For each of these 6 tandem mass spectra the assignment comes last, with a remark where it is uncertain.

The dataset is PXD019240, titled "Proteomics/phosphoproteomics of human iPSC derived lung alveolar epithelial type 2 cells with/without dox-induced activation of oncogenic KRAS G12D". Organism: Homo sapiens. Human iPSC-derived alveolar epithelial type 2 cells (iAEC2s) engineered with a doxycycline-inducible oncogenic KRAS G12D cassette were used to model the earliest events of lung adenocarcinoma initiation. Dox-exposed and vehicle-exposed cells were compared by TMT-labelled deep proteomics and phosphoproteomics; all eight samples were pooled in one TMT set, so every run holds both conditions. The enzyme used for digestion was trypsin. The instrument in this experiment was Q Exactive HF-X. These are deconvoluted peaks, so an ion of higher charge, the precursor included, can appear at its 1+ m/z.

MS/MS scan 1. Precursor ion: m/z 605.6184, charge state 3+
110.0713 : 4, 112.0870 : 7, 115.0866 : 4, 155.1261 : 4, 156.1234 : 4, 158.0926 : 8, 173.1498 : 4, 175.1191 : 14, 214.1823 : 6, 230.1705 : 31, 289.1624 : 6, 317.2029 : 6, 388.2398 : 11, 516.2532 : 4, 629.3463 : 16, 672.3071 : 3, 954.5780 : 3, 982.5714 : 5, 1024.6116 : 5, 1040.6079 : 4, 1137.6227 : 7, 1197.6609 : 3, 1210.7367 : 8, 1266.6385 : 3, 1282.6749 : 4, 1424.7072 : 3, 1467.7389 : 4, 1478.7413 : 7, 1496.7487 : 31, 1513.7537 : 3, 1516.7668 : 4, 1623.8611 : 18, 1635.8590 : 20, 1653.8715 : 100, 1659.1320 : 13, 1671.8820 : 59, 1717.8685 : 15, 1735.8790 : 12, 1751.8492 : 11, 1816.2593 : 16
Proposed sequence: (tmt)-SAPSGPVRSS(ph)SGM(ox)GGR
Confidence: 40%
Alternatives: (tmt)-SAPSGPVRS(ph)SSGM(ox)GGR 30%; (tmt)-SAPSGPVRSSS(ph)GM(ox)GGR 20%
The peaks do not settle the modification site.
Assigned peaks (top candidate): 112.09 is immonium R-NH3; 158.09 is y1-NH3; 175.12 is y1; 230.17 is intact tag; 289.16 is y3; 317.20 is b1; 388.24 is b2; 516.25 is y6-CH4SO; 629.35 is b5; 1137.62 is b10-H3PO4

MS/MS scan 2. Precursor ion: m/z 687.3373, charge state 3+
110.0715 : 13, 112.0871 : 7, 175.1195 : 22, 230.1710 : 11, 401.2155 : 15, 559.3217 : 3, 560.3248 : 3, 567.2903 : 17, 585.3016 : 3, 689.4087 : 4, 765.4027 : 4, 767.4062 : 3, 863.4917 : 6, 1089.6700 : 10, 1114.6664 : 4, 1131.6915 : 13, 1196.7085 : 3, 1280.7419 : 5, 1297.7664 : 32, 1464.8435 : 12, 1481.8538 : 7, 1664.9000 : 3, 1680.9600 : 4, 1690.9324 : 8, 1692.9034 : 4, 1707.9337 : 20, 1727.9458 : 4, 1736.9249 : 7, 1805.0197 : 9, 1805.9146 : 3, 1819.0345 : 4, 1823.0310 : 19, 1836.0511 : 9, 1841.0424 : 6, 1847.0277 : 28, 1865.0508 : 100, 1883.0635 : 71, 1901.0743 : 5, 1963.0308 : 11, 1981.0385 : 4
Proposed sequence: (tmt)-EK(tmt)SATRPS(ph)PS(ph)PER
Confidence: 90%
Matched intensity: 24%; Stretches of unproven order: E1-R6, P7-S10, P11-E12
Assigned peaks: 112.09 is immonium R-NH3; 175.12 is y1; 230.17 is intact tag; 401.22 is y3; 567.29 is y5-H3PO4; 1114.67 is b6-NH3; 1131.69 is b6; 1297.77 is b8-H3PO4

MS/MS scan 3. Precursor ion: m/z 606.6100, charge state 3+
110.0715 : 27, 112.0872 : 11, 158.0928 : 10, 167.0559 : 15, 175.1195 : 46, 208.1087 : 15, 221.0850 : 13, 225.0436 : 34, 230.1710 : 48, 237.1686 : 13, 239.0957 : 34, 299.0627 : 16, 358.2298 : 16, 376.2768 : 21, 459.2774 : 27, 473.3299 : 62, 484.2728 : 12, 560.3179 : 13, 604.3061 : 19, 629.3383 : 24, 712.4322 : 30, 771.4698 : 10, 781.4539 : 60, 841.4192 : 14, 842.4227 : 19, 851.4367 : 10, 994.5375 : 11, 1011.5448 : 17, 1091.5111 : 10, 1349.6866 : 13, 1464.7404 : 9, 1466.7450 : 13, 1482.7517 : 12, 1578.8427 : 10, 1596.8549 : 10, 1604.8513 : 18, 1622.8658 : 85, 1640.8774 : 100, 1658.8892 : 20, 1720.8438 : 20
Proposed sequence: (tmt)-QTPRS(ph)PDS(ph)TANVR
Confidence: 95%
Matched intensity: 32%; Stretches of unproven order: P3-R4, S5-D7, T9-V12
Assigned peaks: 112.09 is immonium R-NH3; 158.09 is y1-NH3; 175.12 is y1; 230.17 is intact tag; 358.23 is b1; 459.28 is b2; 560.32 is y5; 629.34 is y6-H3PO4; 712.43 is b4; 781.45 is b5-H3PO4; 841.42 is y8-H3PO4; 1091.51 is b7

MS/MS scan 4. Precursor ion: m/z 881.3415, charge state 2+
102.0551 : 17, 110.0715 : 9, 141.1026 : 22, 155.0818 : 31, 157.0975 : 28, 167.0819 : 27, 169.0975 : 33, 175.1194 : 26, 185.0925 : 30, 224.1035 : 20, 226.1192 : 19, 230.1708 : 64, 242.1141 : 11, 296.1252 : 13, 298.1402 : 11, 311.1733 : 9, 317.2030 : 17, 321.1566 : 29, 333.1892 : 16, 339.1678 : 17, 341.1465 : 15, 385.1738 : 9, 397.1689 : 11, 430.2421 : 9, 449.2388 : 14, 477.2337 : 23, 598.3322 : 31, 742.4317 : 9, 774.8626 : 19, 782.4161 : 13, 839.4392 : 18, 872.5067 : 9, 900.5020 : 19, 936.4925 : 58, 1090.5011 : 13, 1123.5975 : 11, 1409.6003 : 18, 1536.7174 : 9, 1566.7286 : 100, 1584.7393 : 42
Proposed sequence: (tmt)-SC(cam)PS(ph)FS(ph)ASSEGTR
Confidence: 20%
Alternatives: (tmt)-SC(cam)PS(ph)FSASS(ph)EGTR 15%; (tmt)-SC(cam)PS(ph)FSAS(ph)SEGTR 15%; (tmt)-SC(cam)PSFS(ph)ASS(ph)EGTR 15%
The peaks do not settle the modification site.
Assigned peaks (top candidate): 102.06 is immonium E; 175.12 is y1; 230.17 is intact tag; 317.20 is b1; 333.19 is y3; 449.24 is a2; 477.23 is b2

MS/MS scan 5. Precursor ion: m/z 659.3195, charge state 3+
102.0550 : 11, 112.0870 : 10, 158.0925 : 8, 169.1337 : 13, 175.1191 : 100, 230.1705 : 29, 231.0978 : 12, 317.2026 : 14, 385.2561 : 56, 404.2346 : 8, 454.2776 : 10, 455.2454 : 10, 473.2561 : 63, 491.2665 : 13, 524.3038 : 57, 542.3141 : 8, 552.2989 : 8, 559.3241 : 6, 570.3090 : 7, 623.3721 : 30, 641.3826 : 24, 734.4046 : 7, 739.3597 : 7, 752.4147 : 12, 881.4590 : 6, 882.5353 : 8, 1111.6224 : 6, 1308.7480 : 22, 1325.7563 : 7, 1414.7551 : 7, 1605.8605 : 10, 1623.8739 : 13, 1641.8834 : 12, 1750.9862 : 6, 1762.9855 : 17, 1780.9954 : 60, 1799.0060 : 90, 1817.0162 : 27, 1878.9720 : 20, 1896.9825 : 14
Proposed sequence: (tmt)-SSS(ph)PVTELASRS(ph)PIR
Confidence: 40%
Alternatives: (tmt)-SSSPVT(ph)ELASRS(ph)PIR 25%; (tmt)-SSSPVTELAS(ph)RS(ph)PIR 25%
The peaks do not settle the modification site.
Assigned peaks (top candidate): 102.06 is immonium E; 112.09 is immonium R-NH3; 158.09 is y1-NH3; 175.12 is y1; 230.17 is intact tag; 317.20 is b1; 385.26 is y3; 404.23 is b2; 454.28 is y4-H3PO4; 473.26 is b3-H3PO4; 570.31 is b4-H3PO4; 1111.62 is y10-H3PO4

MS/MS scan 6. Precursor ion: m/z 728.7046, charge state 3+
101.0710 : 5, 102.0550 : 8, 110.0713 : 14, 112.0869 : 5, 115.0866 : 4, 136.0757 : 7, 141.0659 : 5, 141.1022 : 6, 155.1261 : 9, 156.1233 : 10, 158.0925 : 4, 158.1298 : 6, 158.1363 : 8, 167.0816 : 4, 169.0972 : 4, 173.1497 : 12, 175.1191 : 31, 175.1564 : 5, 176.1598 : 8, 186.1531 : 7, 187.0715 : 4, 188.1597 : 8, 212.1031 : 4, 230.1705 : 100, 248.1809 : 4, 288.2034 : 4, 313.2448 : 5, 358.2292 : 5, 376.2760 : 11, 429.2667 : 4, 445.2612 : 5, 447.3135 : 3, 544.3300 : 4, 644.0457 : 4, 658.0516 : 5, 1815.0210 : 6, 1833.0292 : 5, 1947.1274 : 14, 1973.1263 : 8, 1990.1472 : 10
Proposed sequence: (tmt)-QSVVY(ph)GGK(tmt)S(ph)TIRDR
Confidence: 45%
Alternatives: (tmt)-QSVVY(ph)GGK(tmt)ST(ph)IRDR 30%; (tmt)-QSVVYGGK(tmt)S(ph)T(ph)IRDR 10%
The peaks do not settle the modification site.
Assigned peaks (top candidate): 101.07 is immonium Q; 112.09 is immonium R-NH3; 136.08 is immonium Y; 158.09 is y1-NH3; 175.12 is y1; 230.17 is intact tag; 358.23 is b1; 445.26 is b2; 544.33 is b3